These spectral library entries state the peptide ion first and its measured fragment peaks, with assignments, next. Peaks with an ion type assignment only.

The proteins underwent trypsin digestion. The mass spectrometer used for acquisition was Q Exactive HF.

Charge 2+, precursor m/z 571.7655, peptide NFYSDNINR
86.097 / 100 [immonium L/I]
87.056 / 4 [a1]
88.040 / 12 [immonium D]
120.081 / 51 [immonium F]
136.076 / 48 [immonium Y]
175.119 / 20 [y1]
234.123 / 72 [a2]
262.119 / 6 [b2]
289.161 / 5 [y2]
425.182 / 4 [b3]
516.289 / 23 [y4]
718.346 / 46 [y6]
881.411 / 50 [y7]
Conf.: secure